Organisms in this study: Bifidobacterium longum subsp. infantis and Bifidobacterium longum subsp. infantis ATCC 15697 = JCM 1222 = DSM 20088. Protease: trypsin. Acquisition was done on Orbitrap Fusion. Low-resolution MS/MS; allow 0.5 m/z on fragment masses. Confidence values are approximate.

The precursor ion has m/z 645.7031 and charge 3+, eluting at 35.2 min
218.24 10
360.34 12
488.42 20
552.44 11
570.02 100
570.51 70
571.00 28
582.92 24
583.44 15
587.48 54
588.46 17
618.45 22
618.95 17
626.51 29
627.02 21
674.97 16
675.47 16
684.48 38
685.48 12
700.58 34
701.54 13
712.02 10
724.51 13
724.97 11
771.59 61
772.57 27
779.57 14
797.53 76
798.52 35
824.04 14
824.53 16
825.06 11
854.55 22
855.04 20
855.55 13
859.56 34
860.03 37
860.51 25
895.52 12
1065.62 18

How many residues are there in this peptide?
The peptide is 21 residues long.

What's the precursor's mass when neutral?
In daltons, 1934.087, from (m/z − 1.00728) × 3.

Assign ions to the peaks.
* 218.24 = y2
* 360.34 = y4
* 488.42 = y5
* 587.48 = y6
* 700.58 = y7
* 771.59 = y8
* 570.02 = y13 2+
* 626.51 = y14 2+
* 684.48 = b7
* 797.53 = b8
* 1065.62 = b12
* 582.92 = b13 2+
* 618.45 = b14 2+
* 674.97 = b15 2+
* 724.51 = b16 2+
* 824.04 = b18 2+
* 859.56 = b19 2+
* 779.57 = b8-H2O or b17-H2O 2+
* 588.46 = y6 isotope
* 685.48 = b7 isotope
* 701.54 = y7 isotope
* 772.57 = y8 isotope
* 798.52 = b8 isotope

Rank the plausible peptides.
AAIEEGLLPGGGVALVQAAAK
Confidence: 99%

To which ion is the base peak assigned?
You are looking at y13 2+ at m/z 570.02, which corresponds to the last 13 residues (PGGGVALVQAAAK), charge 2+.

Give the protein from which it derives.
Chaperonin GroEL (groEL, B7GPR8, Bifidobacterium longum), residues 403 to 423.

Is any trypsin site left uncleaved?
Missed sites: 0.